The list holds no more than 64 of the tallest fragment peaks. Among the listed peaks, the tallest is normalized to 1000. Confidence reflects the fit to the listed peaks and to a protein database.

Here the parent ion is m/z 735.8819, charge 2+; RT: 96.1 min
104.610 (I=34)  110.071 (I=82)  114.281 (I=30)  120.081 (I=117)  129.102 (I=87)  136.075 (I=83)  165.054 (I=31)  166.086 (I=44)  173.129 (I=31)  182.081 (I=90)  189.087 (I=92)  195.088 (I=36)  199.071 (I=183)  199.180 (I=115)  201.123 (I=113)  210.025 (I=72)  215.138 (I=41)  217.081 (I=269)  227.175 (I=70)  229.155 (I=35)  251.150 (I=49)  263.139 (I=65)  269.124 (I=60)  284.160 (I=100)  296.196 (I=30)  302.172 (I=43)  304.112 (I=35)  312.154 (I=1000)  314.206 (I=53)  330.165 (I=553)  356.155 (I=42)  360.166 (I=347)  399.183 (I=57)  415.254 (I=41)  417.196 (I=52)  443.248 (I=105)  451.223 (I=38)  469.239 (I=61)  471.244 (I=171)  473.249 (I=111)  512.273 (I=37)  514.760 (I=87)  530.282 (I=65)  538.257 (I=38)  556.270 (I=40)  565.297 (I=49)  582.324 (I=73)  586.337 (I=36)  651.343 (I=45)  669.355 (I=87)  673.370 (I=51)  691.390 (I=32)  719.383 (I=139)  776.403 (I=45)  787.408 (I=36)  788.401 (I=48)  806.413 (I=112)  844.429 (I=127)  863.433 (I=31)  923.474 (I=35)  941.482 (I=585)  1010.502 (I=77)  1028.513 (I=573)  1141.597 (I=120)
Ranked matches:
1) DTLISPGNSLIHGF [firm]
Mods: none; Formula: C66H103N17O21; Calculated mass: 1469.7514 Da; Precursor error: -1.5 ppm; Share of listed intensity explained: 80%; Bond coverage: 11 of 13; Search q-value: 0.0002; Protein: DmX-like protein 2 (DMXL2, Q8TDJ6); Position in protein: 2883-2896; Species: Homo sapiens; Neutral mass: 1469.749 Da
Peak identities:
110.071,imm H
120.081,imm F
166.086,y1
173.129,internal IS-CO
189.087,a2
195.088,internal HG
199.071,b2-H2O
199.180,internal LI-CO
201.123,internal IS
215.138,internal TL
217.081,b2
227.175,internal LI
251.150,internal IH
269.124,internal PGN
296.196,internal LIS-H2O
302.172,a3
312.154,b3-H2O
314.206,internal LIS
330.165,b3
356.155,internal SPGN
360.166,y3
415.254,a4
443.248,b4
469.239,internal PGNSL
471.244,y9^2
473.249,y4
512.273,b5-H2O
514.760,y10^2
530.282,b5
582.324,internal PGNSLI
586.337,y5
673.370,y6
787.408,y7
844.429,y8
923.474,y9-H2O
941.482,y9
1010.502,y10-H2O
1028.513,y10
1141.597,y11

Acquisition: Species sampled: Homo sapiens. Sample details: material: prefrontal cortex, sarkosyl-insoluble filament extract; clinical group: FTLD-TDP type C; extract: sarkosyl-insoluble, chymotrypsin digest; fraction: 1. Digestion of the proteins employed chymotrypsin. Setup: Q Exactive Plus, HCD.